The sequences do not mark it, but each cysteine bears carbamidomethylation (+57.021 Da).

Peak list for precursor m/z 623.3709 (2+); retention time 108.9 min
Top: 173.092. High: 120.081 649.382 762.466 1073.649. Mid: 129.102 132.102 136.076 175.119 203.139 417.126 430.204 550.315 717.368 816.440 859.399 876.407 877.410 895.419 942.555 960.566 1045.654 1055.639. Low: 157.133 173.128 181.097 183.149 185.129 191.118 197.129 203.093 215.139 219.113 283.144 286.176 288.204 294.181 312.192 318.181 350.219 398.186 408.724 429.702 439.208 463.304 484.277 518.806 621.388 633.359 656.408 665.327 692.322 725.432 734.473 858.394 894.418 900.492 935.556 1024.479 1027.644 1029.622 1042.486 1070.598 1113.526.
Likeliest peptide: LWLHVLPTLPG
Probability: 99%
Molecular formula: C62H96N14O13
Precursor mass error: -0.7 ppm
Neutral mass: 1244.727 Da
Peptide ends: one end was not made by the enzyme
Fragment matches: 173.09 is y2; 197.13 is int(TL-H2O); 215.14 is int(TL); 286.18 is y3; 294.18 is int(LPT-H2O); 312.19 is int(LPT); 350.22 is int(LHV); 463.30 is int(LHVL); 484.28 is y5; 550.32 is b4; 621.39 is a5; 649.38 is b5; 734.47 is a6; 762.47 is b6; 942.56 is b8-H2O; 960.57 is b8; 1045.65 is a9; 1055.64 is b9-H2O; 1073.65 is b9

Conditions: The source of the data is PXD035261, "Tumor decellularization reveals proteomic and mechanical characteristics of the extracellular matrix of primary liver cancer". organism=Homo sapiens. Peptides were produced with trypsin as the protease. The peptide ions were fragmented by HCD; the mass spectrometer was Orbitrap Fusion Lumos.